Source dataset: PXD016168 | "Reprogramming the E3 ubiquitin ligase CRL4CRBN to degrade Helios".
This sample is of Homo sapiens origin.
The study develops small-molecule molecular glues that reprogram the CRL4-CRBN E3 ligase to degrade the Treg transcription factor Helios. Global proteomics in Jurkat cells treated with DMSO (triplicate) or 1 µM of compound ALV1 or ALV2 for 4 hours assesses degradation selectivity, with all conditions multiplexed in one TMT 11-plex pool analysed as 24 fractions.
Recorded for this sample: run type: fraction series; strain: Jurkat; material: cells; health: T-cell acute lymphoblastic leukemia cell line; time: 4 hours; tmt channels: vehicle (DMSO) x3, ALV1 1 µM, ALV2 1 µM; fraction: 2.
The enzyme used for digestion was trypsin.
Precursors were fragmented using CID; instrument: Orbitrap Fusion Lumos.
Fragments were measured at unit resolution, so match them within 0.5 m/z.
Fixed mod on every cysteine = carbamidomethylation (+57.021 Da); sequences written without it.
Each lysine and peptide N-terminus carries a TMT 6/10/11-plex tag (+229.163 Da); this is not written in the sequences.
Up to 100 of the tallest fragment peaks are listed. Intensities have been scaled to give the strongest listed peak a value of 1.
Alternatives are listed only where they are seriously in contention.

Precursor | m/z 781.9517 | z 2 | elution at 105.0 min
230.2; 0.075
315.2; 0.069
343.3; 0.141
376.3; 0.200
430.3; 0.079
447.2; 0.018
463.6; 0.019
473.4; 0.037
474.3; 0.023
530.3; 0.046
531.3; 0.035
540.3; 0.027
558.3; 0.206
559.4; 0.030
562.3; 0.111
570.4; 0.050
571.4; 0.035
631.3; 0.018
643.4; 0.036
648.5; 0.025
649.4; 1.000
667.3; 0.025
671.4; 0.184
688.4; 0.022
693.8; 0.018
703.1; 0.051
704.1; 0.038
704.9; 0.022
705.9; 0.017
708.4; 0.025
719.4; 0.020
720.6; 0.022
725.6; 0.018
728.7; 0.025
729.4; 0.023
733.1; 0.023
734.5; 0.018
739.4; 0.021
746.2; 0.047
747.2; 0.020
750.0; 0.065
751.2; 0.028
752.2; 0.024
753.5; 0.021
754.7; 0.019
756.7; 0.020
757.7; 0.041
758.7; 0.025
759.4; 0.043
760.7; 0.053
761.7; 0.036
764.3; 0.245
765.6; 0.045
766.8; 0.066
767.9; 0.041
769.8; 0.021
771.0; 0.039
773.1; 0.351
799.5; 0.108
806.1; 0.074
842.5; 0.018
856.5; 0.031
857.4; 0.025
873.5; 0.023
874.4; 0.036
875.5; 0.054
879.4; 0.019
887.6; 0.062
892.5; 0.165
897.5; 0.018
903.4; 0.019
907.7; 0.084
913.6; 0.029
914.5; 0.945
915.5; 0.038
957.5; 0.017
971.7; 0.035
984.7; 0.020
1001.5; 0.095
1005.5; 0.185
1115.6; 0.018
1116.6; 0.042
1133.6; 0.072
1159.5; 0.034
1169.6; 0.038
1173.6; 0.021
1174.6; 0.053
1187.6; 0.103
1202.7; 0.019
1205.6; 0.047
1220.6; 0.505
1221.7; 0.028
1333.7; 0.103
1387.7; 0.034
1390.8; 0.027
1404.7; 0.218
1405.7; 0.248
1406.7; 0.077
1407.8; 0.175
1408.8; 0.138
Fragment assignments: 315.2 = a1, 343.3 = b1, 376.3 = y1, 430.3 = b2, 530.3 = a3, 540.3 = b3-H2O, 558.3 = b3, 559.4 = b3 isotope, 562.3 = y2, 643.4 = a4, 649.4 = y3, 671.4 = b4, 764.3 = y4, 773.1 = precursor-H2O^2, 799.5 = b5, 874.4 = y5-H2O, 875.5 = y5-NH3, 892.5 = y5, 897.5 = b6-NH3, 914.5 = b6, 915.5 = b6 isotope, 1001.5 = b7, 1005.5 = y6, 1115.6 = y7-H2O, 1116.6 = y7-NH3, 1133.6 = y7, 1169.6 = b8-H2O, 1187.6 = b8, 1202.7 = y8-H2O, 1220.6 = y8, 1221.7 = y8 isotope
Interpretation: ISQLQDSWK (confidence 99%)
Monoisotopic mass: 1561.8870 Da; Mass error: +1.2 ppm; Matched intensity: 63%; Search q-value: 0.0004; Protein: Nesprin-2 (SYNE2, Q8WXH0); Species: Homo sapiens; Order not shown by the fragments: none